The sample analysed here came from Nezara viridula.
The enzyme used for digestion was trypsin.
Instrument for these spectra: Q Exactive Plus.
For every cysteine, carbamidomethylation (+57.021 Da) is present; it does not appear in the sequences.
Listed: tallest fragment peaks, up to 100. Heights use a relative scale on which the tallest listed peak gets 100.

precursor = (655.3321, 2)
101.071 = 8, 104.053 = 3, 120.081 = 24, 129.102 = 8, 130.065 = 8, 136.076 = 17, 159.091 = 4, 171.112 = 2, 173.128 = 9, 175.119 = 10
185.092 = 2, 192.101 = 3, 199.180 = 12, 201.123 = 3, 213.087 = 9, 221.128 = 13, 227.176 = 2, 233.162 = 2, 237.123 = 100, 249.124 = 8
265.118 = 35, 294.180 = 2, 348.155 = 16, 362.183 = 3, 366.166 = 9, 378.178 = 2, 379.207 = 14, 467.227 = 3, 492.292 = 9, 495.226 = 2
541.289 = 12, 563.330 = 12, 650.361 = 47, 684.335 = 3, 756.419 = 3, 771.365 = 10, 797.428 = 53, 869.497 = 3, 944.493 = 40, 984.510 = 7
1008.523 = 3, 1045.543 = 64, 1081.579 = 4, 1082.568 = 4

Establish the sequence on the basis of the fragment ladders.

The precursor ion (m/z 655.3321, charge 2+) has a neutral mass of 1308.650 Da.

The y ions, taken from the C-terminus, build up from water plus a proton (19.018):
y1 175.119: +156.101 = R
y3 379.207: +204.088 = a gap, perhaps F + G
y4 492.292: +113.085 = L/I
y5 563.330: +71.038 = A
y6 650.361: +87.031 = S
y7 797.428: +147.067 = F
y8 944.493: +147.065 = F
y9 1045.543: +101.050 = T
From the end of the y ladder to the whole peptide (MH+): 264.11 = a gap, perhaps T + Y

For the b series, read from the N-terminus and start from a proton (1.007):
b2 265.118: +264.111 = a gap, perhaps T + Y
b3 366.166: +101.048 = T

Result: (264.111 Da)TFFSAL(204.088 Da)R, incomplete where a mass is shown. Read L as L or I.

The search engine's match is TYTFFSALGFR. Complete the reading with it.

Gap 264.111 -> TY (264.111)
Gap 204.088 -> GF (204.090)
Calculated mass 1308.650 Da; observed 1308.650 Da.

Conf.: 0.99
Annotation: 175.119 [y_1]; 379.207 [y_3]; 492.292 [y_4]; 563.330 [y_5]; 650.361 [y_6]; 797.428 [y_7]; 944.493 [y_8]; 1045.543 [y_9]; 265.118 [b_2]; 366.166 [b_3]; 362.183 [y_3-NH3]; 348.155 [b_3-H2O]; 495.226 [b_4-H2O]; 237.123 [a_2]; 171.112 [internal LG]; 221.128 [internal TF-CO]; 249.124 [internal TF]; 120.081 [immonium F]; 136.076 [immonium Y]